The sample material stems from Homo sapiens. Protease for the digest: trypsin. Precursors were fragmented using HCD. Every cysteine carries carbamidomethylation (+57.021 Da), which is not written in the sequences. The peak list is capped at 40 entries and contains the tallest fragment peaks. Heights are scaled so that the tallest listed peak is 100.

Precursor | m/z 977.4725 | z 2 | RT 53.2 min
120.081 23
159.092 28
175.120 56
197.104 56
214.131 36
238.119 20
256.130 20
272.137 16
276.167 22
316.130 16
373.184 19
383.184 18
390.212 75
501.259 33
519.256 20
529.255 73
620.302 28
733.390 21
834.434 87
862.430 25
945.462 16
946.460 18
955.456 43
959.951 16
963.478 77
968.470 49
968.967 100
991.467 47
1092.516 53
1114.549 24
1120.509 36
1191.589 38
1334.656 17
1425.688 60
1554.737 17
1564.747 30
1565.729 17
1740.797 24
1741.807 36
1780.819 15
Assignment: GRWESFVEETLTETNR (confidence 0.99)
Modifications: none | Bond coverage: 12 of 15 | Protein match: Serine/threonine-protein phosphatase 6 regulatory subunit 2 (PPP6R2, O75170) | Protein positions: 513-528 | Measured neutral mass: 1952.930 Da | Residues whose order the peaks leave open: G1-R2, S5-F6, T14-N15
Explained peaks:
175.120 → y1
390.212 → y3
519.256 → y4
620.302 → y5
733.390 → y6
834.434 → y7
963.478 → y8
1092.516 → y9
1191.589 → y10
1425.688 → y12
1554.737 → y13
1740.797 → y14
214.131 → b2
529.255 → b4
862.430 → b7
991.467 → b8
1120.509 → b9
1334.656 → b11
1564.747 → b13
272.137 → y2-NH3
373.184 → y3-NH3
945.462 → y8-H2O
946.460 → y8-NH3
197.104 → b2-NH3
383.184 → b3-NH3
501.259 → a4
968.470 → parent-H2O++
968.967 → parent-NH3++
316.130 → int(WE)
120.081 → immonium F
159.092 → immonium W
1741.807 → y14 13C